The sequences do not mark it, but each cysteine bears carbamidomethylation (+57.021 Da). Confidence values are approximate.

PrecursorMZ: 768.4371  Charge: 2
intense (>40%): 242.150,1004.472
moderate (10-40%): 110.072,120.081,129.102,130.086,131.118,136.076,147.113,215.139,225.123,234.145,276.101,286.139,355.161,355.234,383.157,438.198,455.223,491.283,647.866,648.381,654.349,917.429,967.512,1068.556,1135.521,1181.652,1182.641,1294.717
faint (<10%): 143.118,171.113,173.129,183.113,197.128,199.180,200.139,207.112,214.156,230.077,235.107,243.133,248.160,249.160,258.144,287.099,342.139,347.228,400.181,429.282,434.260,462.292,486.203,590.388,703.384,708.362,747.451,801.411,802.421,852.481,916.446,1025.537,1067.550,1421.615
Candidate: IQILTDFDKTLTK, secure
Precursor error: -0.7 ppm | Share of listed intensity explained: 43% | From protein: 5'-nucleotidase (NEMVEDRAFT_v1g243427, A7S7S9) | Species: Nematostella vectensis | Measured neutral mass: 1534.860 Da | Order not shown by the fragments: I1-Q2, F7-D8, T10-L11
Fragment annotation:
242.150: b(2)
1294.717: y(11)
355.234: b(3)
1068.556: y(9)
129.102: y(1)-H2O
147.113: y(1)
225.123: b(2)-NH3
130.086: y(1)-NH3
120.081: Imm-F
647.866: y(11)(2+)
215.139: int LT
967.512: y(8)
214.156: a(2)
248.160: y(2)
852.481: y(7)
590.388: y(5)
703.384: y(12)-NH3(2+)
197.128: int LT-H2O
462.292: y(4)

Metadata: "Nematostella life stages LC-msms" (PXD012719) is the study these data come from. Sample species: Nematostella vectensis. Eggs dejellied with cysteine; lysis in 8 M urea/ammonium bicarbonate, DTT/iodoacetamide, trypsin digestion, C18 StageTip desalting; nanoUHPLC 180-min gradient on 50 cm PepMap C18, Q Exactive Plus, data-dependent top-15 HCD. Protease: trypsin. Peaks come from MaxQuant's processed lists, in which most multiply charged fragments are given as 1+.